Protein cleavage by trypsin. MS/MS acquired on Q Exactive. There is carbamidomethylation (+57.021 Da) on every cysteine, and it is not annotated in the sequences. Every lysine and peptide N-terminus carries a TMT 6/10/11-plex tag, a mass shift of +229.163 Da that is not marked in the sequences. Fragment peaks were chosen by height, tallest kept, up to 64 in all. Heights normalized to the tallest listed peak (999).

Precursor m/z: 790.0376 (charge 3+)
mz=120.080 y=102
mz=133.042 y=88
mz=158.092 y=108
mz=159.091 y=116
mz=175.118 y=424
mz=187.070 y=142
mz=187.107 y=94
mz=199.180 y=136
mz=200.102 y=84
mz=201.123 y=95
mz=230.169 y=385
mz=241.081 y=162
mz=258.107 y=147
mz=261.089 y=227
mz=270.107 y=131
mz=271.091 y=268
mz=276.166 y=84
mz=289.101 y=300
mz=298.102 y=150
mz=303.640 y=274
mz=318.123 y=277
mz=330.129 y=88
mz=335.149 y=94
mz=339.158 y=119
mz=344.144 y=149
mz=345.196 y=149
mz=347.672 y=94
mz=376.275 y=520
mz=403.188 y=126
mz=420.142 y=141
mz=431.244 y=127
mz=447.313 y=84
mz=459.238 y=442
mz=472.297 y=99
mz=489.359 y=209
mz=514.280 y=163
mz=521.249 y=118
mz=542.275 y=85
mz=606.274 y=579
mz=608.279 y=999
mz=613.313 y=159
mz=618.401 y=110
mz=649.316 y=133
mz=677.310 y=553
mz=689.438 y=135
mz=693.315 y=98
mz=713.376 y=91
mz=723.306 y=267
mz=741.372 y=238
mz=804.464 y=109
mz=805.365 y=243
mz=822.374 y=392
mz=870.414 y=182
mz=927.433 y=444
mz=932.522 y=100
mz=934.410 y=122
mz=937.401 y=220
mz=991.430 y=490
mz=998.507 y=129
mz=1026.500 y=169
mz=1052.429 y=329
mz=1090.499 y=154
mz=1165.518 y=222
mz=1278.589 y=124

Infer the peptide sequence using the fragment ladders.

Converting the precursor at m/z 790.0376 (3+) to neutral mass gives 2367.091 Da.

Take water plus a proton (19.018) as the start and read the y series from the C-terminus:
y1 175.118: +156.100 = R
y2 335.149: +160.031 = C(+57.02)
y4 521.249: +186.100 = a mass that would fit S + V
y5 608.279: +87.030 = S
y6 723.306: +115.027 = D
y7 822.374: +99.068 = V
y8 937.401: +115.027 = D
y9 1052.429: +115.028 = D
y10 1165.518: +113.089 = L/I
y11 1278.589: +113.071 = L/I
Whole peptide (MH+) minus the last y ion: 1089.51 = residues left unassigned

b ions, from the N-terminus, starting at a proton (1.007):
b1 345.196: +344.189 = D with the terminal +229.16
b2 459.238: +114.042 = N
b3 606.274: +147.036 = M(+15.99)
b4 677.310: +71.036 = A
b5 805.365: +128.055 = Q
b6 934.410: +129.045 = E
b7 991.430: +57.020 = G
b8 1090.499: +99.069 = V

Putting the steps together: DNM(+15.99)AQEGVLLDDVDS[186.100]CR. This is not a full sequence. Each L may be isoleucine.

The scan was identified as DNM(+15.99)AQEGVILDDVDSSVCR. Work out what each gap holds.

The gap of 186.100 is SV, calculated 186.100.
The peptide's calculated mass is 2367.089 Da.

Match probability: 0.99
Peak assignments: 133.042: C(cam) immonium, 158.092: y1-17, 175.118: y1, 187.070: EG internal, 187.107: SV internal, 200.102: AQ internal, 230.169: intact tag, 258.107: QE internal, 318.123: y2-17, 330.129: DDV internal, 335.149: y2, 344.144: LDD internal, 345.196: b1, 431.244: a2, 459.238: b2, 521.249: y4, 542.275: b3-64, 606.274: b3, 608.279: y5, 613.313: b4-64, 649.316: a4, 677.310: b4, 723.306: y6, 741.372: b5-64, 805.365: b5, 822.374: y7, 870.414: b6-64, 927.433: b7-64, 934.410: b6, 937.401: y8, 991.430: b7, 1026.500: b8-64, 1052.429: y9, 1090.499: b8, 1165.518: y10, 1278.589: y11